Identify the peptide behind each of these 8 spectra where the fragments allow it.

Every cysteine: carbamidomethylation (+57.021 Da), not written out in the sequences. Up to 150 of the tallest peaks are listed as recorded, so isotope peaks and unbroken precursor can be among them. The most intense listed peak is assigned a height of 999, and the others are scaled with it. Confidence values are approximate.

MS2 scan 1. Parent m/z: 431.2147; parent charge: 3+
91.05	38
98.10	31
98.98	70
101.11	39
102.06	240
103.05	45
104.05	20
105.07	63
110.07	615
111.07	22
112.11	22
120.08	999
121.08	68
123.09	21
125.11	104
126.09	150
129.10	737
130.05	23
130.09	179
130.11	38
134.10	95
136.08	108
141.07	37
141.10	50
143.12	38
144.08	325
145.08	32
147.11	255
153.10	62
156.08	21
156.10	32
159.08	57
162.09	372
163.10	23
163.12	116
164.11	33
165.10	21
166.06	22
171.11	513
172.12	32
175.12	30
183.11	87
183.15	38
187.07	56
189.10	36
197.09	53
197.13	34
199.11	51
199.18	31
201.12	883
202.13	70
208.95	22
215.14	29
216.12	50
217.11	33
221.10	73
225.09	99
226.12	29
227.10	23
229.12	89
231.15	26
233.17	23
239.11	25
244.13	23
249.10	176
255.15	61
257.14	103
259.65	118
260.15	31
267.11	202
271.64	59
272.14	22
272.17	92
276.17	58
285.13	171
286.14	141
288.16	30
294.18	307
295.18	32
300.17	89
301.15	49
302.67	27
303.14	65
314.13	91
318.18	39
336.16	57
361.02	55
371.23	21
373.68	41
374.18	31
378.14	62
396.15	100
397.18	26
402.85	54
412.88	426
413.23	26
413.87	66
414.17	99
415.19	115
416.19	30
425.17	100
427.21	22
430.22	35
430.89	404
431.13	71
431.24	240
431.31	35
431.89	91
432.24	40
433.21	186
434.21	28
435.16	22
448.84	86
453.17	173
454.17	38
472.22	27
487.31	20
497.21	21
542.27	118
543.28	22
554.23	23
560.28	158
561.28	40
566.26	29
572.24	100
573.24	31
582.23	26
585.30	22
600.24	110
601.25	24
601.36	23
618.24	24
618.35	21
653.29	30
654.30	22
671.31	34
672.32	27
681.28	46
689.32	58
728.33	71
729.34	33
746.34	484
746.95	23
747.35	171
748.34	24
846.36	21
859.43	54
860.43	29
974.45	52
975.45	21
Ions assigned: 147.11 y1, 294.18 y2, 216.12 y3^2+, 560.28 y4, 689.32 y5, 746.34 y6, 373.68 y6^2+, 859.43 y7, 974.45 y8, 318.18 b2, 433.21 b3, 217.11 b3^2+, 129.10 y1-H2O, 130.09 y1-NH3, 276.17 y2-H2O, 413.23 y3-H2O, 542.27 y4-H2O, 271.64 y4-H2O^2+, 671.31 y5-H2O, 336.16 y5-H2O^2+, 728.33 y6-H2O, 300.17 b2-H2O, 301.15 b2-NH3, 415.19 b3-H2O, 585.30 b5-H2O, 162.09 a1, 286.14 internal DLG, 414.17 internal EHF, 453.17 internal GEEH, 101.11 imm. K, 102.06 imm. E, 110.07 imm. H, 120.08 imm. F, 111.07 imm. H 13C, 121.08 imm. F 13C, 130.11 y1-H2O 13C, 163.10 a1 13C, 272.14 y4-H2O^2+ 13C, 295.18 y2 13C, 374.18 y6^2+ 13C, 434.21 b3 13C, 454.17 internal GEEH 13C, 561.28 y4 13C, 672.32 y5-H2O 13C, 729.34 y6-H2O 13C, 747.35 y6 13C, 860.43 y7 13C, 975.45 y8 13C
Putative peptide: [Acetyl]-FKDLGEEHFK [high]
Formula: C60H86N14O18 | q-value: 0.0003

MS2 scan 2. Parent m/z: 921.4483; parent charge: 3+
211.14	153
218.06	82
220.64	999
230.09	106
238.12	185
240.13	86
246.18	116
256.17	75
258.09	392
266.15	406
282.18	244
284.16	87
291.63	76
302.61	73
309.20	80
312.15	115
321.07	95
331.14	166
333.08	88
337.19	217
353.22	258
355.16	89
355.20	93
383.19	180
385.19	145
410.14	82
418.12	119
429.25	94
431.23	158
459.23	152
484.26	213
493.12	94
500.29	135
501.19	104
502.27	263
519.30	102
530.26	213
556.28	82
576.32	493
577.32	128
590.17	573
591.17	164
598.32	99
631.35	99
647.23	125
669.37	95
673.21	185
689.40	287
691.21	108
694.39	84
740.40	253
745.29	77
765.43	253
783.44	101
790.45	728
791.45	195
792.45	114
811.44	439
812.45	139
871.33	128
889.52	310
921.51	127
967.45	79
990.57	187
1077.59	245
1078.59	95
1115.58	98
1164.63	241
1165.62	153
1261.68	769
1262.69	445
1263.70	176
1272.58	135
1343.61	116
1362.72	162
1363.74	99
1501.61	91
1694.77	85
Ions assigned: 246.18 y2, 519.30 y4, 576.32 y5, 689.40 y6, 790.45 y7, 889.52 y8, 990.57 y9, 1077.59 y10, 1164.63 y11, 1261.68 y12, 631.35 y12^2+, 355.20 b4, 502.27 b5, 783.44 b8, 238.12 b3-H2O, 337.19 b4-H2O, 484.26 b5-H2O, 694.39 b7-H2O, 765.43 b8-H2O, 266.15 internal PSV-H2O, 282.18 internal PLA, 284.16 internal PSV, 331.14 internal LGC, 333.08 internal CGD, 418.12 internal PCC, 429.25 internal FPLA, 431.23 internal PSVF, 493.12 internal CCGD, 590.17 internal PCCGD, 577.32 y5 13C, 591.17 internal PCCGD 13C, 791.45 y7 13C, 792.45 y7 13C2, 1078.59 y10 13C, 1165.62 y11 13C, 1262.69 y12 13C, 1263.70 y12 13C2
Putative peptide: APSVFPLAPCCGDT[Formyl]PSSTVTLGCLVK [very low]

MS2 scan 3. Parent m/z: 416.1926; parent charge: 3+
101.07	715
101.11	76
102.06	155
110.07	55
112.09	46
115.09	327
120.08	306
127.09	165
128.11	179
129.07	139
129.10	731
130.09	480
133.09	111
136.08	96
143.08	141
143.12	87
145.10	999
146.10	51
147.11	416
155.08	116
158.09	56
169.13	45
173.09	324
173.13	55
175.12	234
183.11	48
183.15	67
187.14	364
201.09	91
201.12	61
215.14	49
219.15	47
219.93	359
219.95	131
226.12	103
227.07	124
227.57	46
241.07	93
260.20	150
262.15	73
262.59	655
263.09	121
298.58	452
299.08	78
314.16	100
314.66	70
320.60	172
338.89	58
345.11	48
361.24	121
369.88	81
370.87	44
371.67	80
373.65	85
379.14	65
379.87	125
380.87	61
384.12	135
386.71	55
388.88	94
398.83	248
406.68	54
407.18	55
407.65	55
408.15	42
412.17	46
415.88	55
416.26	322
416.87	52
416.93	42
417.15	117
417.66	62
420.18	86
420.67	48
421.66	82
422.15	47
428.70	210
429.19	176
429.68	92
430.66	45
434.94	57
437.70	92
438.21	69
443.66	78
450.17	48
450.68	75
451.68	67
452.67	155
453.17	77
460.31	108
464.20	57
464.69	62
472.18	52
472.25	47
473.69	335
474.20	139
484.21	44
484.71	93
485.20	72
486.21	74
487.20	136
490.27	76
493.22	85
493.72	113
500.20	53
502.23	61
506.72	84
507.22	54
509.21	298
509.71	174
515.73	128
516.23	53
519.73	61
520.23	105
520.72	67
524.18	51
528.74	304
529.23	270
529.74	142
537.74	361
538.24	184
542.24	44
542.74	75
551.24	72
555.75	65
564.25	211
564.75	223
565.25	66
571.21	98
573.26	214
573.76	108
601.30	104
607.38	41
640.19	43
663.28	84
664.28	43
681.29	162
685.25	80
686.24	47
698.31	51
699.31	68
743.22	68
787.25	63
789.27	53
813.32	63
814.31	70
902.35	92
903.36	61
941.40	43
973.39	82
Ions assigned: 147.11 y1, 260.20 y2, 361.24 y3, 460.31 y4, 607.38 y5, 437.70 y7^2+, 502.23 y8^2+, 537.74 y9^2+, 573.26 y10^2+, 173.09 b2, 640.19 b6, 787.25 b7, 129.10 y1-H2O, 130.09 y1-NH3, 371.67 y6-H2O^2+, 428.70 y7-H2O^2+, 493.22 y8-H2O^2+, 493.72 y8-NH3^2+, 528.74 y9-H2O^2+, 564.25 y10-H2O^2+, 564.75 y10-NH3^2+, 155.08 b2-H2O, 226.12 b3-H2O, 145.10 a2, 101.11 imm. K, 102.06 imm. E, 120.08 imm. F, 146.10 a2 13C, 538.24 y9^2+ 13C, 565.25 y10-NH3^2+ 13C, 573.76 y10^2+ 13C
Putative peptide: TAAENDFVTLK with a calcium ion in place of two protons (+37.947 Da) (unlocalised) [high]

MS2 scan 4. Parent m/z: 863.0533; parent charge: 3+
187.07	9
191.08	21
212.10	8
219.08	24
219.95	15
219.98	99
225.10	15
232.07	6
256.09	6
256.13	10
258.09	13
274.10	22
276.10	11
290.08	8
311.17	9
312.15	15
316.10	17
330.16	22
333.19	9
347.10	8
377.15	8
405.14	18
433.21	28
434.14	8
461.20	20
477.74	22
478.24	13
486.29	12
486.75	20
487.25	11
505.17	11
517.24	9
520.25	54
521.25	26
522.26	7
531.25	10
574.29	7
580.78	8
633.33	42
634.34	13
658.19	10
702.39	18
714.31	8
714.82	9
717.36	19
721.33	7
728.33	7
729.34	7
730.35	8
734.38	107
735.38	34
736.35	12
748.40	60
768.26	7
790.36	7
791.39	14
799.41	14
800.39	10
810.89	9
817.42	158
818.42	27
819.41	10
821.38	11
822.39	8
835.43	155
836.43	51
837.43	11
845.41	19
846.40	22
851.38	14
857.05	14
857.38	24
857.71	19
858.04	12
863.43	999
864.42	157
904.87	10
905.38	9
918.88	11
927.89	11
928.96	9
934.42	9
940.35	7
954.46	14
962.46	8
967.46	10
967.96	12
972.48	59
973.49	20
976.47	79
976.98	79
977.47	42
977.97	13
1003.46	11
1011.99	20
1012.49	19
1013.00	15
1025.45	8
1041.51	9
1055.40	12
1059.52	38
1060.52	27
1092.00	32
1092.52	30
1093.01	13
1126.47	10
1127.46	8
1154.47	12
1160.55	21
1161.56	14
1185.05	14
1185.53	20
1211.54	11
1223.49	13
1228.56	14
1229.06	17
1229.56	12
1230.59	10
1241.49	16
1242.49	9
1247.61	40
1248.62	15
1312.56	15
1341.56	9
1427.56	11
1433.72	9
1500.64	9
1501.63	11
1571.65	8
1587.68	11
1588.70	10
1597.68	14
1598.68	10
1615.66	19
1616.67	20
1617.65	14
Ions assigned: none made
Putative peptide: unassigned

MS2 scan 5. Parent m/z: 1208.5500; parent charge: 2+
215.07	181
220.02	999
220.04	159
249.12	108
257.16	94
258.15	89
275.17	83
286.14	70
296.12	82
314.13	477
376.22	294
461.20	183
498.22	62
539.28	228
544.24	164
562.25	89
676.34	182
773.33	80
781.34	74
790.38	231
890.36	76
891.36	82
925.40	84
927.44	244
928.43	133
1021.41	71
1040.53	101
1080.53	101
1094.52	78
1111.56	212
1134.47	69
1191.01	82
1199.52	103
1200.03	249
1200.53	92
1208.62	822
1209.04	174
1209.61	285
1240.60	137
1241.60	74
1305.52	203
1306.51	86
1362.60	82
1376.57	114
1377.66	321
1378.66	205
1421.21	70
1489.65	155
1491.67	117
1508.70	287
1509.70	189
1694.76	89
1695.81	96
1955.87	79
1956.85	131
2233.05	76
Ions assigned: 275.17 y2, 376.22 y3, 539.28 y4, 676.34 y5, 790.38 y6, 927.44 y7, 1040.53 y8, 1111.56 y9, 1240.60 y10, 1377.66 y11, 1508.70 y12, 1955.87 y16, 215.07 b2, 314.13 b3, 461.20 b4, 562.25 b5, 1305.52 b11, 1376.57 b12, 1489.65 b13, 257.16 y2-H2O, 258.15 y2-NH3, 1491.67 y12-NH3, 296.12 b3-H2O, 544.24 b5-H2O, 890.36 b8-H2O, 1021.41 b9-H2O, 286.14 a3, 1199.52 p-H2O^2+, 1200.03 p-NH3^2+, 249.12 internal FT, 891.36 b8-H2O 13C, 1200.53 p-NH3^2+ 13C, 1241.60 y10 13C, 1378.66 y11 13C, 1509.70 y12 13C
Putative peptide: [Acetyl]-GDVFTCSVMHEALHNHYTQK [high]
Formula: C104H154N30O33S2 | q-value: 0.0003

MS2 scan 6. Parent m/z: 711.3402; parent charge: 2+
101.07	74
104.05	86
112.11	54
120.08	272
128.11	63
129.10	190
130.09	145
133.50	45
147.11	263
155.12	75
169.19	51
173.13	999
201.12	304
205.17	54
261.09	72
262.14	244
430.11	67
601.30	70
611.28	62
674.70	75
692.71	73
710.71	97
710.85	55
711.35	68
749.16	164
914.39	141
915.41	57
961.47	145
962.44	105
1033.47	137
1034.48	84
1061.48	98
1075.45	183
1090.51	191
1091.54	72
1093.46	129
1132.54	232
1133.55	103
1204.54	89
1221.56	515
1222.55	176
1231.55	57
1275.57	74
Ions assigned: none made
Putative peptide: no peptide assigned

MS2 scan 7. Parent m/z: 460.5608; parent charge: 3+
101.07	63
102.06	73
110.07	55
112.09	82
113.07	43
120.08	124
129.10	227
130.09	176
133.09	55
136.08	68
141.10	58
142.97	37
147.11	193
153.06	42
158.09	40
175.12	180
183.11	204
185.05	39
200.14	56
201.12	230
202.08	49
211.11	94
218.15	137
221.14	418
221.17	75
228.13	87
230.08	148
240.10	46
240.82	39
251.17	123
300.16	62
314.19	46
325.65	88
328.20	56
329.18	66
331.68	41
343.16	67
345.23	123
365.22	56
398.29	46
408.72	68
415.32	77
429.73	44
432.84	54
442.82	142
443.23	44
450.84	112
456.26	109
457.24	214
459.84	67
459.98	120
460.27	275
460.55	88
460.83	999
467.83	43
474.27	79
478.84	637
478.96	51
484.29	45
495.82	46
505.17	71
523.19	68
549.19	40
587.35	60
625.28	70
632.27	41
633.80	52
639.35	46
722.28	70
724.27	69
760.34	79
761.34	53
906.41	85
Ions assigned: 147.11 y1, 218.15 y2, 474.27 y4, 587.35 y5, 633.80 y11^2+, 228.13 b2, 343.16 b3, 722.28 b6, 906.41 b8, 129.10 y1-H2O, 130.09 y1-NH3, 201.12 y2-NH3, 328.20 y3-H2O, 329.18 y3-NH3, 456.26 y4-H2O, 457.24 y4-NH3, 625.28 y11-NH3^2+, 211.11 b2-NH3, 200.14 a2, 101.07 imm. Q
Putative peptide: LNDLEDALQQAK + a sodium ion in place of a proton (+21.982 Da) (site open) [high]

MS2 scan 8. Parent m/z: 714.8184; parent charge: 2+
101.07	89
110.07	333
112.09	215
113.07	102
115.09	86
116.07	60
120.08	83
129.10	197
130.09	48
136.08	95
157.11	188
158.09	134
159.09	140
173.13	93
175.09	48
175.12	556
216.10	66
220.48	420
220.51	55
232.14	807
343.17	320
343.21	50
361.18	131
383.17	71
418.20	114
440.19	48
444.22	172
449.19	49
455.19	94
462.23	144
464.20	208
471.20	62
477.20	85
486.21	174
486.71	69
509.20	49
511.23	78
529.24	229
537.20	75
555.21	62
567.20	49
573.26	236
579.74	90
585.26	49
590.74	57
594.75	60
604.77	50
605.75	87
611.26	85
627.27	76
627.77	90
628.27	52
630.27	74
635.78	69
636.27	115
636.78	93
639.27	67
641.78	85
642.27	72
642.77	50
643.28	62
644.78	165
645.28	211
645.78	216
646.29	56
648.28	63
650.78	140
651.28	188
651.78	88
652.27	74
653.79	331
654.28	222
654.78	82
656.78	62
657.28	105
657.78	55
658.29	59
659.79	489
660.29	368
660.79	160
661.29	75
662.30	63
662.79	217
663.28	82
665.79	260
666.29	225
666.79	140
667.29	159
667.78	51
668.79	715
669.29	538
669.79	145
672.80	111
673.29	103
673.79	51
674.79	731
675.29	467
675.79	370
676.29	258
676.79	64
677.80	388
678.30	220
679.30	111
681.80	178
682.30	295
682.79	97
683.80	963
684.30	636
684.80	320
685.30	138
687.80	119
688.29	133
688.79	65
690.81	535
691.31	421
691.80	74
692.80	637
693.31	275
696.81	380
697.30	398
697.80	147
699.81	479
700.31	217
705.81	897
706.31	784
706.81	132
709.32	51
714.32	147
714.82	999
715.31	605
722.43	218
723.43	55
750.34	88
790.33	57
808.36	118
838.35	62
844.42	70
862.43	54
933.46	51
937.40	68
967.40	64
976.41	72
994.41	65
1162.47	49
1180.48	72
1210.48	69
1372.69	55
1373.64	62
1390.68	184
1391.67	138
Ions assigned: 175.12 y1, 232.14 y2, 361.18 y3, 462.23 y4, 662.30 y6, 862.43 y8, 933.46 y9, 650.78 y12^2+, 216.10 b2, 838.35 b8, 967.40 b9, 157.11 y1-H2O, 158.09 y1-NH3, 343.17 y3-H2O, 444.22 y4-H2O, 573.26 y5-H2O, 645.28 y6-NH3, 844.42 y8-H2O, 641.78 y12-H2O^2+, 642.27 y12-NH3^2+, 1180.48 b11-NH3, 101.07 a1, 705.81 p-H2O^2+, 714.82 p^2+, 112.09 imm. R-NH3, 642.77 y12-NH3^2+ 13C, 643.28 y12-NH3^2+ 13C2, 646.29 y6-NH3 13C, 651.28 y12^2+ 13C, 651.78 y12^2+ 13C2, 706.31 p-H2O^2+ 13C, 706.81 p-H2O^2+ 13C2, 715.31 p^2+ 13C
Putative peptide: QSLEASLAETEGR with a calcium ion in place of two protons (+37.947 Da) (unlocalised) [high]

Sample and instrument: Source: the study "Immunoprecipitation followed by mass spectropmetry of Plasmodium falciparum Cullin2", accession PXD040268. In terms of species, the sample is from Plasmodium falciparum 3D7. The study identifies interaction partners of Plasmodium falciparum Cullin-2 by anti-HA immunoprecipitation and mass spectrometry. Parasites expressing HA-tagged Cullin-2 (cDDHA knock-in, kept on trimethoprim) were compared with wild-type parasite control immunoprecipitates in three experiments. Saponin-isolated parasites lysed in NP-40 buffer, anti-HA immunoprecipitation with protein A/G beads, SDS elution, in-gel stacking, trypsin digestion; LC-MS/MS on Q Exactive HF with HCD fragmentation. Sample details: material: asexual blood-stage parasites (saponin-isolated); extract: anti-HA immunoprecipitate. The proteins underwent trypsin digestion. Data were collected with HCD fragmentation on Q Exactive HF.